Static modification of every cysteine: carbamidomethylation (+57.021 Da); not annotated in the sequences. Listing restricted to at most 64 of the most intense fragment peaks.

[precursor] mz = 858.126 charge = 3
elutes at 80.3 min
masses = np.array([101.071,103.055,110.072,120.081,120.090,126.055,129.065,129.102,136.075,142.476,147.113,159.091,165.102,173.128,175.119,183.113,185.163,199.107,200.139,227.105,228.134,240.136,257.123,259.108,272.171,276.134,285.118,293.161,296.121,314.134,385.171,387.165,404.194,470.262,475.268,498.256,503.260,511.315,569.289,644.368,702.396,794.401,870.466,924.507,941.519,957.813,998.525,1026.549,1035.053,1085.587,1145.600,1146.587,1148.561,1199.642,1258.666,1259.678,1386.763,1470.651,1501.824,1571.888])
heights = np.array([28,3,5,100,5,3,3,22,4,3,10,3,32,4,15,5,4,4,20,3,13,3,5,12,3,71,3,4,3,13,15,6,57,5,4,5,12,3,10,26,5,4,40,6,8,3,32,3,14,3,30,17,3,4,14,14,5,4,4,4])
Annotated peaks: imm. Q at 101.071; imm. F at 120.081; GA internal at 129.065; y1 at 175.119; PT internal at 199.107; QV-CO internal at 200.139; QV internal at 228.134; QQ internal at 257.123; b2-NH3 at 259.108; b2 at 276.134; PTD-H2O internal at 296.121; PTD internal at 314.134; PTDA internal at 385.171; b3-NH3 at 387.165; b3 at 404.194; PSTIA internal at 470.262; a4 at 475.268; PTDAL internal at 498.256; b4 at 503.260; PTDALA internal at 569.289; y6 at 644.368; y8 at 870.466; y10 at 998.525; y20-NH3^2 at 1026.549; y20^2 at 1035.053; y11 at 1145.600; y12 at 1258.666; y12 iso1 at 1259.678; y13 at 1386.763
Best candidate: FQQVPTDALANKLFGAPEPSTIAR picked at isotope +1 (probable)
Modifications: none
Chemical formula: C116H183N31O35
Calculated mass: 2570.3493 Da
Protein match: La-related protein 1 (LARP1, Q6PKG0)
Protein positions: 742-765
Taxon: Homo sapiens

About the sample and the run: Species sampled: Homo sapiens. Sample conditions: material: colon tissue; method: LC-MS/MS, Q Exactive HF. Proteolysis was carried out with trypsin. The experiment used HCD for fragmentation.